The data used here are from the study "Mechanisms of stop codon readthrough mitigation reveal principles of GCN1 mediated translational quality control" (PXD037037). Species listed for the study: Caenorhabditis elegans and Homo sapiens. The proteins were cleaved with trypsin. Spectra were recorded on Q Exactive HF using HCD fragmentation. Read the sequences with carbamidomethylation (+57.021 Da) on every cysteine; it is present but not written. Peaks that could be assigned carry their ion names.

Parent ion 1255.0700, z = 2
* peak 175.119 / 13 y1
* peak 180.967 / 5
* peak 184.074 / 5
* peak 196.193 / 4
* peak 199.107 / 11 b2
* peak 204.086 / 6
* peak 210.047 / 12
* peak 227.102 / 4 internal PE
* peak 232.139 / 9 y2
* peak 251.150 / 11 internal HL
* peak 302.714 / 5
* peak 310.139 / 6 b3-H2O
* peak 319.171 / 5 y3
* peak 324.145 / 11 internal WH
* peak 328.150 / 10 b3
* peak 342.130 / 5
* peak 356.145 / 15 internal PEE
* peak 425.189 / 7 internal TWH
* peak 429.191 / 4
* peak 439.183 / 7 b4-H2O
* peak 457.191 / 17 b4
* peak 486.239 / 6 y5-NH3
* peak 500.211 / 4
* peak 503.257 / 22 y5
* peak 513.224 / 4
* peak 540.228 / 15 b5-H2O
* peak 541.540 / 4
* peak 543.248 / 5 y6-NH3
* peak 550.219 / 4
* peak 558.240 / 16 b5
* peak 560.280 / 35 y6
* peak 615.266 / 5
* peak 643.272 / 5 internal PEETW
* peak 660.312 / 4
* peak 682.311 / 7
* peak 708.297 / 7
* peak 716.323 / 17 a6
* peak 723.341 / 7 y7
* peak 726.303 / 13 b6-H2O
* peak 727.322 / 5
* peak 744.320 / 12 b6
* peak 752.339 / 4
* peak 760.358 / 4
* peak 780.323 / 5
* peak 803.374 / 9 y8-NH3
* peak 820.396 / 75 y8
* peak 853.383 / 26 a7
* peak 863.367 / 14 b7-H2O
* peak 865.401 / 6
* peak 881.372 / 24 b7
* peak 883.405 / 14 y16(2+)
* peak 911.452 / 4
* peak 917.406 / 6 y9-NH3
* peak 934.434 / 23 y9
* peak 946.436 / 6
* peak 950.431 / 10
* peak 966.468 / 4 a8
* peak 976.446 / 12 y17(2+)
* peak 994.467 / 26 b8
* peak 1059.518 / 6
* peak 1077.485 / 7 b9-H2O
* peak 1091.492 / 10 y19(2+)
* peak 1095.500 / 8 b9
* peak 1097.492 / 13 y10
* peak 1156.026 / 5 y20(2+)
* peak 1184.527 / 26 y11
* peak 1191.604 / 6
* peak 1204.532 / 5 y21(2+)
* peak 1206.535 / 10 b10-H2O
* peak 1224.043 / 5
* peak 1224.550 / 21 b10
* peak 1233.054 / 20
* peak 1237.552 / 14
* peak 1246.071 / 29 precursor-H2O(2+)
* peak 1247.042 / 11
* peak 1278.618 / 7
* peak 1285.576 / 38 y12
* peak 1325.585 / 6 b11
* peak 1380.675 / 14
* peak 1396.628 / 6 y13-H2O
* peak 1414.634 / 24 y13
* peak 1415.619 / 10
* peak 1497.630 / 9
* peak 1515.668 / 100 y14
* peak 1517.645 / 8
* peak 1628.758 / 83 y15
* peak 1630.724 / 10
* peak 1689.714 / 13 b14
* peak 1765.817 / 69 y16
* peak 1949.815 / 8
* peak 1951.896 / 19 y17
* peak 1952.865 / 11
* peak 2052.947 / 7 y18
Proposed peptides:
1. TPEETWHLTETSYNPYGPSSGR [99%]
PTMs: none | Precursor mass error: +2.4 ppm | Share of listed intensity explained: 79% | Bonds covered: 20 of 21 | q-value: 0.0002 | Protein match: ABC transporter ced-7 (ced-7, P34358) | Position in protein: 179-200 | Precursor neutral mass: 2508.125 Da